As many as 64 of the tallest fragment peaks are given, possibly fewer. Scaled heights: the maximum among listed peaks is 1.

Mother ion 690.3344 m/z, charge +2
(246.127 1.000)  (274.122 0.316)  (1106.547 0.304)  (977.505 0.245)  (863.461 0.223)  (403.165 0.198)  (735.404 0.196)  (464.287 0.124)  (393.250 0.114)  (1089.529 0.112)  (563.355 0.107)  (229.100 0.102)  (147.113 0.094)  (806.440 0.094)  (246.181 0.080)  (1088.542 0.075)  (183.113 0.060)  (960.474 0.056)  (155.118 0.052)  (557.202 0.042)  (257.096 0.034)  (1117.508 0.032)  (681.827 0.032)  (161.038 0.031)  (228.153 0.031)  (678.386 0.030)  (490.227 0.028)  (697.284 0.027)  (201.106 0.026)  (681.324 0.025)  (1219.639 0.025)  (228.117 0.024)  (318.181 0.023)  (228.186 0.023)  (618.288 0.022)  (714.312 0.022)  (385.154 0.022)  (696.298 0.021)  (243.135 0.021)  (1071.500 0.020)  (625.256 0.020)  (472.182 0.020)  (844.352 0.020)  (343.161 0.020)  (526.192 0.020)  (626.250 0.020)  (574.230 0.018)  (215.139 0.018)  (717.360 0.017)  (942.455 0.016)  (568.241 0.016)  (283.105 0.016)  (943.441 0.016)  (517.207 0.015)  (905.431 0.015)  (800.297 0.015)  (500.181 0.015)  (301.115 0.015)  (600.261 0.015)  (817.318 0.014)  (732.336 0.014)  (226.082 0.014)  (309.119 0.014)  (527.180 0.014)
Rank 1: C(cam)LENGAGDVAFVK
Match confidence: very strong
Mods: carbamidomethylation on C1; Formula: C59H94N16O20S; Theoretical neutral mass: 1378.6551 Da; Precursor mass error: -0.6 ppm; Explained intensity: 82%; Bond coverage: 12 of 12
Annotation:
246.13 a2
274.12 b2
1106.55 y11
977.51 y10
863.46 y9
403.17 b3
735.40 y7
464.29 y4
393.25 y3
1089.53 y11-NH3
563.36 y5
147.11 y1
806.44 y8
246.18 y2
1088.54 y11-H2O
960.47 y10-NH3
557.20 b5-NH3
681.83 precursor-NH3^2
678.39 y6
681.32 precursor-H2O^2
1219.64 y12
318.18 int(VAF)
385.15 b3-H2O
243.14 int(LE)
343.16 int(AGDV)
574.23 b5
215.14 int(LE-CO)
283.11 int(ENG-H2O)
517.21 b4
500.18 b4-NH3
301.12 int(ENG)
817.32 b8

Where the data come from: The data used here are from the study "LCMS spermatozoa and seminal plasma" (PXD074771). In terms of species, the sample is from Equus caballus. Conditions of this sample: material: spermatozoa (semen pellet). The protease here was trypsin. The instrument was Q Exactive HF, and the fragmentation method was HCD.